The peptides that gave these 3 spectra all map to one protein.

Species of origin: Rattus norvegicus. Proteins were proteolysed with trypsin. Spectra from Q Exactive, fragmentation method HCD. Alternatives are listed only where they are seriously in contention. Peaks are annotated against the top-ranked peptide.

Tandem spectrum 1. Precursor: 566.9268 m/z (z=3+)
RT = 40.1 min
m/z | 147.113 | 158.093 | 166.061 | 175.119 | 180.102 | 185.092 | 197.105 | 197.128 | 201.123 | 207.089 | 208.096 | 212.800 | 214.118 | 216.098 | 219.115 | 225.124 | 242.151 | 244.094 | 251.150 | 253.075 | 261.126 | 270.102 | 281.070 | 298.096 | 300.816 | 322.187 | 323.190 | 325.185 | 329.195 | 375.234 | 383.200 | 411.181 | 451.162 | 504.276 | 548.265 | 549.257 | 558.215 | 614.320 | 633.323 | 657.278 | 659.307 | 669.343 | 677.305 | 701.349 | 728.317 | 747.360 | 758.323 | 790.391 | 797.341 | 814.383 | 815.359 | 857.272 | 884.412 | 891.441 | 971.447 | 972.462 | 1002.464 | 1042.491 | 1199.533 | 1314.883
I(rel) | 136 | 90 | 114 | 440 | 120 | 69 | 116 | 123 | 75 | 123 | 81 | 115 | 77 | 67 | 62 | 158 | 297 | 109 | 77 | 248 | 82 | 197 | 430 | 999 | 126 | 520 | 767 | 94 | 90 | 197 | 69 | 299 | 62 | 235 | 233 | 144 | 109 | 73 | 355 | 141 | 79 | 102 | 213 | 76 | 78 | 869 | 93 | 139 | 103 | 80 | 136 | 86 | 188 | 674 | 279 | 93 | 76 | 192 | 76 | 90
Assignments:
y1-NH3 158.09
y1 175.12
internal-SI 201.12
internal-NE-CO 216.10
internal-NE 244.09
internal-HL 251.15
internal-LM[Oxidation] 261.13
a2 270.10
b2 298.10
y3 375.23
b3 411.18
y4 504.28
b4 558.22
y5 633.32
b5 657.28
y12-CH4SO++ 669.34
y12++ 701.35
b6 728.32
y6 747.36
b7-H2O 797.34
b7 815.36
y7 884.41
y8 971.45
y9 1042.49
Putative IDs:
- C[Carbamidomethyl]HLM[Oxidation]VASHNEESIR - 0.99

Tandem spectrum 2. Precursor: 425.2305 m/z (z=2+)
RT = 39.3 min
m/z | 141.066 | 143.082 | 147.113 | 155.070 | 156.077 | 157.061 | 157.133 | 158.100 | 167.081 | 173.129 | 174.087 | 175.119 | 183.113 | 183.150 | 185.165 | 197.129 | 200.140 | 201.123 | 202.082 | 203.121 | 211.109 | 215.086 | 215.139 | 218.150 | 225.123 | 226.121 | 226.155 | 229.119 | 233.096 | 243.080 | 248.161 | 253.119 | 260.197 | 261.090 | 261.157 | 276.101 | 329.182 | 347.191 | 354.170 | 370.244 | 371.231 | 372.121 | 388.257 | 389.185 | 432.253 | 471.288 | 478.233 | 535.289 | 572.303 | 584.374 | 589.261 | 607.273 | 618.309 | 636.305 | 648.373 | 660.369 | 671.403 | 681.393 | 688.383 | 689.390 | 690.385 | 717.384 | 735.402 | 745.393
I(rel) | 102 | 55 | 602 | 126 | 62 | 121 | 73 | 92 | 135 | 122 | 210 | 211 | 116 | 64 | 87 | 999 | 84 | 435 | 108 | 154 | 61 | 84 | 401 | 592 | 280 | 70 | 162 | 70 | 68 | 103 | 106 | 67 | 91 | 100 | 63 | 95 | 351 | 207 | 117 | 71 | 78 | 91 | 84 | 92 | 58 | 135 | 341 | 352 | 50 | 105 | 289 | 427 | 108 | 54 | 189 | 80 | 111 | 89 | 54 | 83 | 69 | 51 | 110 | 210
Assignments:
y1 147.11
a2 174.09
b2 202.08
y2 260.20
y3-H2O 370.24
y3-NH3 371.23
y3 388.26
y4-CH4SO 471.29
y4 535.29
y5-CH4SO 584.37
y5 648.37
y6-CH4SO 671.40
y6 735.40
Putative IDs:
- NSLM[Oxidation]QLK - 0.99

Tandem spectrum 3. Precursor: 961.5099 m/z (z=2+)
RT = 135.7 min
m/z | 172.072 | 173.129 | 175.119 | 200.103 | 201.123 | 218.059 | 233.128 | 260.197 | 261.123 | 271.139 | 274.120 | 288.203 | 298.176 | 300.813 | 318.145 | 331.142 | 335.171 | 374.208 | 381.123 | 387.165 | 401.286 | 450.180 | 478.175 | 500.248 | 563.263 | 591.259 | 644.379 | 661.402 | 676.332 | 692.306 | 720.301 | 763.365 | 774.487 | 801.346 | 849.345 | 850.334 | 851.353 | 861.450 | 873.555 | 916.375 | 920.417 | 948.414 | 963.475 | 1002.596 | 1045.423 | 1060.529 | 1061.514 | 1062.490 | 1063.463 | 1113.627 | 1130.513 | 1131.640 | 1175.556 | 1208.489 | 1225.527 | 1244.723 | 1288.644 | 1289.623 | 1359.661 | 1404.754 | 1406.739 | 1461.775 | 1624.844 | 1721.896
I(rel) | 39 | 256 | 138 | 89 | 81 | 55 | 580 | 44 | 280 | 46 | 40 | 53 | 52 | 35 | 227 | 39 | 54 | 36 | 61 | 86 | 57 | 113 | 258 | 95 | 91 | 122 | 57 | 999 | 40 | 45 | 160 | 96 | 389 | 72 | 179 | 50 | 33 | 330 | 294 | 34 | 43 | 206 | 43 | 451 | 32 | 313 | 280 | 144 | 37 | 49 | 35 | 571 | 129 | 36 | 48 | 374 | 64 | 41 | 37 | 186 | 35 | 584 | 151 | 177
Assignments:
a2 173.13
y1 175.12
b2 201.12
internal-GC[Carbamidomethyl] 218.06
internal-PY-CO 233.13
internal-PY 261.12
internal-C[Carbamidomethyl]L 274.12
y2 288.20
b3 298.18
internal-PYG 318.15
internal-GC[Carbamidomethyl]L 331.14
internal-IPY 374.21
internal-YGC[Carbamidomethyl] 381.12
y3 401.29
internal-PYGC[Carbamidomethyl] 478.18
b5-H2O 500.25
internal-PYGC[Carbamidomethyl]L 591.26
y5-NH3 644.38
y5 661.40
internal-PYGC[Carbamidomethyl]LE 720.30
y6 774.49
y14++ 861.45
y7 873.56
b8 920.42
y8 1002.60
y9-H2O 1113.63
b10-H2O 1130.51
y9 1131.64
y10 1244.72
y11 1404.75
y12 1461.78
y13 1624.84
y14 1721.90
Putative IDs:
- SIPYGC[Carbamidomethyl]LEEVIPYLIR - 0.99
Probable second peptide in the scan: GNFGDNSGLAEYVAQAIDPSLSWDDIK (3+), giving b2 172.07, y2 260.20, y5 676.33, y6 763.37, y8 963.48, y9 1060.53, y10 1175.56, y11 1288.64

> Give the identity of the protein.
Hydroxyproline dehydrogenase (Prodh2, Q2V057).

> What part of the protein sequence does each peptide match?
NSLMQLK (154-160), CHLMVASHNEESIR (353-366), SIPYGCLEEVIPYLIR (409-424).

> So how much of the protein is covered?
Coverage: 37 of 456 residues, 8%.